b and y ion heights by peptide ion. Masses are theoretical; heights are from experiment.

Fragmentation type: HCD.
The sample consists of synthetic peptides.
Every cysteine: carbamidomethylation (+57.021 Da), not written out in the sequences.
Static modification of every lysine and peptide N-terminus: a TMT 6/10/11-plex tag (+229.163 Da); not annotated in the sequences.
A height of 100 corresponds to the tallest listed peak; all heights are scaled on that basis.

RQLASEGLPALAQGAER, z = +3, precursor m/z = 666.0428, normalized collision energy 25
175.119=6 "y1"
432.220=6 "y4"
456.749=76 "y9 2+"
457.766=14 "b6 2+"
486.277=16 "b7 2+"
513.291=2 "y10 2+"
542.819=100 "b8 2+"
560.279=8 "y5"
591.346=8 "b9 2+"
626.864=19 "b10 2+"
631.316=16 "y6"
683.406=17 "b11 2+"
718.925=11 "b12 2+"
744.400=13 "y7"
782.954=8 "b13 2+"
815.437=10 "y8"
846.983=3 "b15 2+"
911.505=10 "b16 2+"
912.490=73 "y9"
971.547=6 "b7"
1082.595=6 "y11"
1084.631=40 "b8"

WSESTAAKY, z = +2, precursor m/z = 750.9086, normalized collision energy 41
416.250=100 "b1"
503.282=59 "b2"
539.339=79 "y2"
610.376=67 "y3"
632.324=80 "b3"
660.372=13 "b8 2+"
681.413=47 "y4"
719.356=59 "b4"
782.461=27 "y5"
820.404=69 "b5"
869.493=32 "y6"
891.441=71 "b6"
962.478=45 "b7"
998.536=13 "y7"
1085.568=36 "y8"

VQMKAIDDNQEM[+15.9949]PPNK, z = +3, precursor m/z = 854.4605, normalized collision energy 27
294.189=10 "y3 2+"
329.239=14 "b1"
342.716=32 "y4 2+"
376.276=18 "y1"
416.233=2 "y5 2+"
457.297=7 "b2"
473.301=8 "b4 2+"
490.319=10 "y2"
508.820=11 "b5 2+"
565.362=12 "b6 2+"
587.371=39 "y3"
622.875=37 "b7 2+"
680.389=45 "b8 2+"
684.424=100 "y4"
737.410=15 "b9 2+"
801.440=29 "b10 2+"
831.460=8 "y5"
865.961=53 "b11 2+"
939.479=10 "b12 2+"
945.596=4 "b4"
960.502=3 "y6"
1016.633=6 "b5"
1129.717=4 "b6"
1202.604=10 "y8"
1244.744=6 "b7"
1317.631=3 "y9"
1359.771=5 "b8"
1473.814=3 "b9"
1601.872=2 "b10"